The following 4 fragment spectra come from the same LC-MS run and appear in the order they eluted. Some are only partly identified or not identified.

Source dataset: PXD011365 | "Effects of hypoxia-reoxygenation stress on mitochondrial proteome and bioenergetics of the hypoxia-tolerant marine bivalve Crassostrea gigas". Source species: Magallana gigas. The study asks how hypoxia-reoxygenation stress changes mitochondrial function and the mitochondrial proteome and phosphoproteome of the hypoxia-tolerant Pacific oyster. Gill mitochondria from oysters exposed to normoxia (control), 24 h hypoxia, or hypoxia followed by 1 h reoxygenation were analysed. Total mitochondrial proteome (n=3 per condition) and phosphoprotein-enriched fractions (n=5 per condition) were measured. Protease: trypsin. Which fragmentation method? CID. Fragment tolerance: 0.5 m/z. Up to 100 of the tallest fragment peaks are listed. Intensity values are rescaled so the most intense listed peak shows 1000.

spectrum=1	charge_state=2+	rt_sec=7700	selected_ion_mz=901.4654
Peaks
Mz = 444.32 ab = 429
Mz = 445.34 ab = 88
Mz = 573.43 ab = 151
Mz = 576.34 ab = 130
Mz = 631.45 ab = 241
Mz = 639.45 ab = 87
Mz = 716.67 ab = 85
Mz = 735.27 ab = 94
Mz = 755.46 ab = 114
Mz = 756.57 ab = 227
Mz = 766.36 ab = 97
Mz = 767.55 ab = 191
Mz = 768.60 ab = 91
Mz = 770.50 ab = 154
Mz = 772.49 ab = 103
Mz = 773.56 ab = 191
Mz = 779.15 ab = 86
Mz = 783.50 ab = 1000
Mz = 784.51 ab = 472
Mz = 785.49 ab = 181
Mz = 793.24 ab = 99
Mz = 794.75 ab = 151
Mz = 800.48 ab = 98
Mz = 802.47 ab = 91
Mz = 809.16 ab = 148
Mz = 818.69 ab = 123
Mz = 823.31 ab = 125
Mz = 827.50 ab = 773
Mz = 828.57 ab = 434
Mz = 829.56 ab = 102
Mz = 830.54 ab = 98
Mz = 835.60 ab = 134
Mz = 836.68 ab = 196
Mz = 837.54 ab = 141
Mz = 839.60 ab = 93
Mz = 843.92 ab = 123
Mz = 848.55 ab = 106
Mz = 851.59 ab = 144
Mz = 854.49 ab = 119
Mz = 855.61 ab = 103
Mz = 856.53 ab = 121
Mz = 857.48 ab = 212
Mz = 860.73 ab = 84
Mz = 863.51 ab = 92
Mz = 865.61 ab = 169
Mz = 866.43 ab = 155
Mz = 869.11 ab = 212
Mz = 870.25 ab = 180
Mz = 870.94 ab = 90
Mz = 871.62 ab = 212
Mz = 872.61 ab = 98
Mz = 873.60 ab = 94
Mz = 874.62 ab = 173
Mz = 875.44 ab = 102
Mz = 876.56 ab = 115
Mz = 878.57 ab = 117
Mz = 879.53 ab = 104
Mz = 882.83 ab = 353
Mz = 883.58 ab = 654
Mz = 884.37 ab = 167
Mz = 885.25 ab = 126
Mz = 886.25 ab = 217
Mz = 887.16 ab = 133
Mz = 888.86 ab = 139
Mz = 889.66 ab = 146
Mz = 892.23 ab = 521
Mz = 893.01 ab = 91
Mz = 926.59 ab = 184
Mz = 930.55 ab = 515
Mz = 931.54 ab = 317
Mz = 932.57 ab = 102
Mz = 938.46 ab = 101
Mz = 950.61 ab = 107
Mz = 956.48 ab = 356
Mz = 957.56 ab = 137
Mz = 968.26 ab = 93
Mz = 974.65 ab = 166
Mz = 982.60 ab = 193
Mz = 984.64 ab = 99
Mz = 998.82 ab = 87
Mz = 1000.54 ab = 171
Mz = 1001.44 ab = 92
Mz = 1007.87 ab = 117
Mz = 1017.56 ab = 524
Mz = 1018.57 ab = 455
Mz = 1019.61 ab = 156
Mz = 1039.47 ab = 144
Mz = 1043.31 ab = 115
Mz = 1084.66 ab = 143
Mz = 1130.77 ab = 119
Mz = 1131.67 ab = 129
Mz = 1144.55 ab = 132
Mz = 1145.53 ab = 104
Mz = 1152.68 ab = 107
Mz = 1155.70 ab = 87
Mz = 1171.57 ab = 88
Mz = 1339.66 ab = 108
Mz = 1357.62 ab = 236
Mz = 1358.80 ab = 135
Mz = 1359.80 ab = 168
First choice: ALADANDLSFPLEPLSK as its M+1 isotope
Estimated confidence: 50%
Lower-ranked matches: ALADAN[+0.9840]DLSFPLEPLSK (confidence 20%); something unlisted (confidence 30%)
Either deamidation, or the instrument picked a heavier isotope.
Peak annotations, assuming the first: y4 444.32 | y5 573.43 | y7 783.50 | y8 930.55 | y9 1017.56 | y10 1130.77 | y12 1359.80 | y14(2+) 773.56 | y16(2+) 865.61 | b13 1357.62 | b13-H2O 1339.66 | b10-H2O or y9-NH3 1000.54 | p-H2O(2+) 892.23 | y4+i 445.34 | y8+i 931.54 | b13+i 1358.80

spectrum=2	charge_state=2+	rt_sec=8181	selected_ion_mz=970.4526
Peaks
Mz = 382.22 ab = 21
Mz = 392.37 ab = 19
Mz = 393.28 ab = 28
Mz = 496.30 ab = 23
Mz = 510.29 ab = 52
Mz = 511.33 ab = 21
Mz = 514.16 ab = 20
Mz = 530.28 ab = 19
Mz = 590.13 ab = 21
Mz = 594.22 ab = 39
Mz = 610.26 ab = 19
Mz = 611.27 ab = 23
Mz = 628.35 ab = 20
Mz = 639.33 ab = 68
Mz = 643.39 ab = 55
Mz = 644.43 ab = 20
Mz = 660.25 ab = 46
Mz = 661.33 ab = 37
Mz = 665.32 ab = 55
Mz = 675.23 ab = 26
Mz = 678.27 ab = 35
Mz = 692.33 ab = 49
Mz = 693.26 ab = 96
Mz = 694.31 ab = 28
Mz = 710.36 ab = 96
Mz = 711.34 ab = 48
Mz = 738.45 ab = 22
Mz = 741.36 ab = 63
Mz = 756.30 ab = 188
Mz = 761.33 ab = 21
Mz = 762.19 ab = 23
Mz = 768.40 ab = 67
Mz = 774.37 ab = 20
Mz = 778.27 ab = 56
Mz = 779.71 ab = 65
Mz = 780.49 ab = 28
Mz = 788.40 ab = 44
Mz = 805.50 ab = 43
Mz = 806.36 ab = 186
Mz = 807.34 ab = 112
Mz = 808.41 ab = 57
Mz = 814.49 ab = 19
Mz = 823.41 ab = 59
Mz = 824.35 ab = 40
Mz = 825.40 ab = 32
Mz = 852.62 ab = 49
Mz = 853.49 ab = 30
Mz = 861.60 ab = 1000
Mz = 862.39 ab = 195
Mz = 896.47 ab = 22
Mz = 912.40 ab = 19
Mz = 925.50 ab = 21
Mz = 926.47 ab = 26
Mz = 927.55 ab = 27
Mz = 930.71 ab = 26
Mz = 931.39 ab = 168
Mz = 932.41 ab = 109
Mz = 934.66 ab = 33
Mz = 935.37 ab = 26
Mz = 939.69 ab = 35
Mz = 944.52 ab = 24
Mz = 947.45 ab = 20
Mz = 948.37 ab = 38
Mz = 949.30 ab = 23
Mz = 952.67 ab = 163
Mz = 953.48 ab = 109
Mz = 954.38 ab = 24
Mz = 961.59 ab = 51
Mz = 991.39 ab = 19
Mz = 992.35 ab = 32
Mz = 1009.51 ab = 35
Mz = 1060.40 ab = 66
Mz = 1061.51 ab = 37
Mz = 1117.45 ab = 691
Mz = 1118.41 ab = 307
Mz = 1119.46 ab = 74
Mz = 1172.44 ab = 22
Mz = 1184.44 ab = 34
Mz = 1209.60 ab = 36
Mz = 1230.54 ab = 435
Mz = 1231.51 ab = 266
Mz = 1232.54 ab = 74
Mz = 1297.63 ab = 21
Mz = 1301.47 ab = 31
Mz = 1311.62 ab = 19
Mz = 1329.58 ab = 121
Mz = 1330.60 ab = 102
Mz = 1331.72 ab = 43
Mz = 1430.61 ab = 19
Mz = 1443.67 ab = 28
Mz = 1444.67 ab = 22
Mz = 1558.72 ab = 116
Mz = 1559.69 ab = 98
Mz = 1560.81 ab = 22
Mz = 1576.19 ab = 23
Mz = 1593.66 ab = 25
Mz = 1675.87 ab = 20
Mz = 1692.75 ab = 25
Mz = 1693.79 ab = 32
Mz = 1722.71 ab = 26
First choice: AFYNN[+0.9840]VLGEYEEYVTK
Estimated confidence: 80%
Lower-ranked matches: AFYN[+0.9840]NVLGEYEEYVTK (confidence 15%)
Positional isomers that this scan does not fully resolve.
Peak annotations, assuming the first: y4 510.29 | y5 639.33 | y6 768.40 | y7 931.39 | y8 1060.40 | y9 1117.45 | y10 1230.54 | y11 1329.58 | y11(2+) 665.32 | y13 1558.72 | y14(2+) 861.60 | b3 382.22 | b4 496.30 | b5 611.27 | b6 710.36 | b7 823.41 | b9 1009.51 | b10 1172.44 | b11 1301.47 | b12 1430.61 | b13 1593.66 | b14 1692.75 | y11-H2O 1311.62 | b5-NH3 594.22 | b6-H2O 692.33 | b6-NH3 693.26 | b7-NH3 806.36 | b9-H2O 991.39 | b9-NH3 992.35 | y4+i 511.33 | b6-NH3+i 694.31 | b6+i 711.34 | b7-NH3+i 807.34 | b7+i 824.35 | y7+i 932.41 | y8+i 1061.51 | y9+i 1118.41 | y10+i 1231.51 | y11+i 1330.60 | y13+i 1559.69 | b14+i 1693.79

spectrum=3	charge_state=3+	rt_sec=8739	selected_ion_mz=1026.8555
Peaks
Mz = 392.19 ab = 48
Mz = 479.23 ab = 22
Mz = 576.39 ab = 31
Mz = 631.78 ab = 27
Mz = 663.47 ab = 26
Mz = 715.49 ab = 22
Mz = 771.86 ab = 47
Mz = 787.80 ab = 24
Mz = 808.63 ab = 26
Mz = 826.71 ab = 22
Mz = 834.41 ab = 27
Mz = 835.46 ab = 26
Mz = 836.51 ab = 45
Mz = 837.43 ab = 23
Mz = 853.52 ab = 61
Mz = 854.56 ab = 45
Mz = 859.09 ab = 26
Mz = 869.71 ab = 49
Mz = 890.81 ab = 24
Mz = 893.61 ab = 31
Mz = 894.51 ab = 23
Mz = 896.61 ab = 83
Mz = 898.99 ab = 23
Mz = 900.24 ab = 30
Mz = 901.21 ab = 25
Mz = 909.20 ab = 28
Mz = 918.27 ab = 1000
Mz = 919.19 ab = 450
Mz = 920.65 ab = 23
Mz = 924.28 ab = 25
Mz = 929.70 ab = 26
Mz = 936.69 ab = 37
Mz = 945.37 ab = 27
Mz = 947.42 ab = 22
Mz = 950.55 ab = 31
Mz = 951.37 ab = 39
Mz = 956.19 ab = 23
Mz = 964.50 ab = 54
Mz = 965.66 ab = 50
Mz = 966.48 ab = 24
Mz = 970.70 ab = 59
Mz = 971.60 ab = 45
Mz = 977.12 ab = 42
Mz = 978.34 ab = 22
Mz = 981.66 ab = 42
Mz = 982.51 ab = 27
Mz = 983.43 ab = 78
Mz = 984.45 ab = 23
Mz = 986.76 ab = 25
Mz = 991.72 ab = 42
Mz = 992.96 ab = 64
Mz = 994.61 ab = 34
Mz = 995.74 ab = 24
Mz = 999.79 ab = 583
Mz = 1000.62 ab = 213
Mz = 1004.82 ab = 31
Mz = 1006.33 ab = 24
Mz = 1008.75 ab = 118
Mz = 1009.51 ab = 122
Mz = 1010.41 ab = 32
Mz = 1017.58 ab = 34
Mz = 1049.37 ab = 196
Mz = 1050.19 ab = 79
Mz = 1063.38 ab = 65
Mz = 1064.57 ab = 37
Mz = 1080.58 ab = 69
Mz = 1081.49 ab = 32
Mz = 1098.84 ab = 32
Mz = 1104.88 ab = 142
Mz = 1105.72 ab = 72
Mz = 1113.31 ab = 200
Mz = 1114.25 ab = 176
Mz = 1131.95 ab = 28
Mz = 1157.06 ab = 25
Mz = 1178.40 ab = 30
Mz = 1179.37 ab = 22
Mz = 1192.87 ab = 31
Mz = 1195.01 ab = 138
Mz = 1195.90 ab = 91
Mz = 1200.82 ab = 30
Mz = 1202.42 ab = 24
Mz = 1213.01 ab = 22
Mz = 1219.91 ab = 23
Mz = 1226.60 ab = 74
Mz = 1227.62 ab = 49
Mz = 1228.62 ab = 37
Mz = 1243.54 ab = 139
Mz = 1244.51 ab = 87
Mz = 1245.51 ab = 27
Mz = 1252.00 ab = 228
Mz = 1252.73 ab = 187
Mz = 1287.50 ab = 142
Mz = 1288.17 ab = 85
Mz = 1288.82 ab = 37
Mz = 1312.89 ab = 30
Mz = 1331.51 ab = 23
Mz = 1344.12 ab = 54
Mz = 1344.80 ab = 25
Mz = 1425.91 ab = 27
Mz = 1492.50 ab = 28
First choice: DLYLANYQVYPPVEDQAKPLTN[+0.9840]LQER
Estimated confidence: 35%
Lower-ranked matches: DLYLANYQ[+0.9840]VYPPVEDQAKPLTNLQER (confidence 15%); DLYLANYQVYPPVEDQ[+0.9840]AKPLTNLQER (confidence 15%); DLYLAN[+0.9840]YQVYPPVEDQAKPLTNLQER (confidence 15%); something unlisted (confidence 20%)
Positional isomers that this scan does not fully resolve.
Peak annotations, assuming the first: y16(2+) 918.27 | y17(2+) 999.79 | y18(2+) 1049.37 | y19(2+) 1113.31 | y20(2+) 1195.01 | y21(2+) 1252.00 | y22(2+) 1287.50 | y23(3+) 896.61 | b3 392.19 | b5 576.39 | b7 853.52 | b9 1080.58 | b10 1243.54 | y19-H2O(2+) or y19-NH3(2+) 1104.88 | b9+i 1081.49 | b10+i 1244.51

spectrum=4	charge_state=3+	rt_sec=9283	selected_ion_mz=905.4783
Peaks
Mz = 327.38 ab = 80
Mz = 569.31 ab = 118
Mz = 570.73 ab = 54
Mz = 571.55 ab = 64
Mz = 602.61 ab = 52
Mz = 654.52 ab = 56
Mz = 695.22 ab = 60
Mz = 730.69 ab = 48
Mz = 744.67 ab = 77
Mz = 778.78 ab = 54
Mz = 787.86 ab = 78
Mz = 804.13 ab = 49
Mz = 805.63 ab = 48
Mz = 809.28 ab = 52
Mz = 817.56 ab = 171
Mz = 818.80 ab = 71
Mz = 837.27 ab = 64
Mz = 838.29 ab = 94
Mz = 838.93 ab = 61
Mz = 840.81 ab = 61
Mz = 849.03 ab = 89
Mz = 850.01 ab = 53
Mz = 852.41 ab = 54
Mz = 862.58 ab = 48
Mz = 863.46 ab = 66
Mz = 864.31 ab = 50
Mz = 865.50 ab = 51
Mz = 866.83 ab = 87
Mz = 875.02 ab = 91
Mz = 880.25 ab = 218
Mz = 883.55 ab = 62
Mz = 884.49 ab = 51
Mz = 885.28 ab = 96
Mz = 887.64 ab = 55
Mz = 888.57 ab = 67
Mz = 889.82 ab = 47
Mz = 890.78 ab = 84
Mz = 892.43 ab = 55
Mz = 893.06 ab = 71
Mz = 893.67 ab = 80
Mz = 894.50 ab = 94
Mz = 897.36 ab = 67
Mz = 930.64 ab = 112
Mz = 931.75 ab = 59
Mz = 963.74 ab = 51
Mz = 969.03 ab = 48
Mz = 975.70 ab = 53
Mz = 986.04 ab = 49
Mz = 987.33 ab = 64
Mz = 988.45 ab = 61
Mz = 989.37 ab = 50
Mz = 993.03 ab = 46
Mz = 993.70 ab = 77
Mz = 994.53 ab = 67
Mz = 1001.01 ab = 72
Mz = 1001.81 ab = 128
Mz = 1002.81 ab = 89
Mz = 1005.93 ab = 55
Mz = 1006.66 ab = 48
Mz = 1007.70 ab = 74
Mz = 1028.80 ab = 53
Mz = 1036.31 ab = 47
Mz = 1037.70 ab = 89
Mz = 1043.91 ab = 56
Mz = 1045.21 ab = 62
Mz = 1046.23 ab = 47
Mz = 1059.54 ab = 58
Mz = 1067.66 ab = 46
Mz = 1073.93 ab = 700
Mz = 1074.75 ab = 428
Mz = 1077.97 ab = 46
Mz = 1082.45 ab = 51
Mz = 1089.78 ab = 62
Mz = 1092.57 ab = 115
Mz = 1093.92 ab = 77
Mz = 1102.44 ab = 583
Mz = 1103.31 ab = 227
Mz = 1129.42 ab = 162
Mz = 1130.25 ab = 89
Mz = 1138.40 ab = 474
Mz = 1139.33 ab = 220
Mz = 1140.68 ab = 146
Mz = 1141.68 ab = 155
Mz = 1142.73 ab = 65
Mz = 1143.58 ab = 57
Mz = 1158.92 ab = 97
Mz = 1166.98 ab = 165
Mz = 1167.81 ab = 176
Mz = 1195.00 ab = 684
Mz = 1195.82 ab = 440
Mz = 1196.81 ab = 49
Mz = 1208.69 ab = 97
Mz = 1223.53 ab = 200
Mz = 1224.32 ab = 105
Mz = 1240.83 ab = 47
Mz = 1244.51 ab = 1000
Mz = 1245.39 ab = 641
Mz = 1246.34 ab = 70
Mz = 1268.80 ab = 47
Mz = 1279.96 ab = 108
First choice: [+57.0215]-VAVIEPSETHYYQPLWTLVGGGIK
Estimated confidence: 70%
Lower-ranked matches: something unlisted (confidence 30%)
Peak annotations: y9 930.64 | y11 1140.68 | y12 1268.80 | y15(2+) 866.83 | y19(2+) 1073.93 | y20(2+) 1138.40 | y21(2+) 1195.00 | y22(2+) 1244.51 | y23(2+) 1279.96 | b5 569.31 | b10-H2O 1102.44 | a10 1092.57 | y9+i 931.75 | b10-H2O+i 1103.31